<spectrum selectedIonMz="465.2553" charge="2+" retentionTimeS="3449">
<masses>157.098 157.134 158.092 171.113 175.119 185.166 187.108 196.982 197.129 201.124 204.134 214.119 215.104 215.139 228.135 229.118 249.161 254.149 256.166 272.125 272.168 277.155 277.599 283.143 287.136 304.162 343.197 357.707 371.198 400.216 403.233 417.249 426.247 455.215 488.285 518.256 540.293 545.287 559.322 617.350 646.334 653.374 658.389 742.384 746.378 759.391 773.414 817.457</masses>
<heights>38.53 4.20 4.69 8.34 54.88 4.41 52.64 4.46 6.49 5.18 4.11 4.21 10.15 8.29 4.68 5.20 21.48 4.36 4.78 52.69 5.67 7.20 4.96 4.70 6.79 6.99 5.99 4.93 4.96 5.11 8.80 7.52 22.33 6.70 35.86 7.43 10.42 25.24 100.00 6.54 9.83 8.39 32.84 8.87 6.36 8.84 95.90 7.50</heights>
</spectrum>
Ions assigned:
157.10: b2
158.09: y1-17
171.11: internal VA
175.12: y1
187.11: internal VD-28
215.10: internal VD
256.17: internal AAL
272.13: b3
287.14: y2-17
304.16: y2
343.20: a4
371.20: b4
400.22: y3-17
417.25: y3
488.29: y4
559.32: y5
658.39: y6
773.41: y7
Sequence: GVDVAALER
Posterior probability: 99%
Theoretical neutral mass: 928.4978 Da | Precursor error: -1.9 ppm | Matched intensity: 69% | Cleavages seen: 7 of 8 | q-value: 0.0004 | From protein: Guanylate kinase-like domain-containing protein (THAPS_23507, B5YN95) | Residues: 372-380 | Measured neutral mass: 928.496 Da | Residues the ladder does not order: G1-V2

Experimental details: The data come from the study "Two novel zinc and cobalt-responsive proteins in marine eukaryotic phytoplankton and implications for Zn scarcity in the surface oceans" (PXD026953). Sample conditions: organism: Thalassiosira pseudonana; strain: CCMP1335; material: whole cells; treatment: cobalt added (no zinc); time: log phase; medium: EDTA-buffered trace metal seawater medium. Proteolysis was carried out with trypsin. MS instrument: Q Exactive.